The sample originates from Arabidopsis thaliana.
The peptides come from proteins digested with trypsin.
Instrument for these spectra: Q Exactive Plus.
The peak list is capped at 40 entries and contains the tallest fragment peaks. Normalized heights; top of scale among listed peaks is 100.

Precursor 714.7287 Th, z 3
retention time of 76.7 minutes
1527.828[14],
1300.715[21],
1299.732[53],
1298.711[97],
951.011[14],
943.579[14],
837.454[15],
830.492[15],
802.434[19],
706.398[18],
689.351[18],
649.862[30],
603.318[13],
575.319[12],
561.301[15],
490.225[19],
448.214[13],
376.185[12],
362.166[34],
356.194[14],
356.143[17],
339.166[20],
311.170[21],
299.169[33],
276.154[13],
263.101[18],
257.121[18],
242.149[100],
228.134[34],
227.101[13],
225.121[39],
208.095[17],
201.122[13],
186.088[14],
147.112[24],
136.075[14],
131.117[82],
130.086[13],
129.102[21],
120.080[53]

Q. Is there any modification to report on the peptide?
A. No, nothing to report.

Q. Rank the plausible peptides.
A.
* IQGAVFDLPEEIAKELLEK | high

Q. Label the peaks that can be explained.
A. 120.080 is imm. F, 129.102 is y1-H2O, 130.086 is y1-NH3, 147.112 is y1, 186.088 is internal QG, 225.121 is b2-NH3, 227.101 is internal PE, 228.134 is internal GAV, 242.149 is b2, 257.121 is internal QGA, 263.101 is internal FD, 276.154 is y2, 299.169 is b3, 356.143 is internal PEE, 356.194 is internal QGAV, 362.166 is internal VFD, 376.185 is internal FDL, 649.862 is y11++, 706.398 is y12++, 830.492 is y7, 837.454 is y14++, 943.579 is y8, 951.011 is y17++, 1298.711 is y11

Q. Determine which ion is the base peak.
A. The ion observed at m/z 242.149 is b2. It represents the first 2 residues (IQ), charge 1+.

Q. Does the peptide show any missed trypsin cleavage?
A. 1 in total, after K14.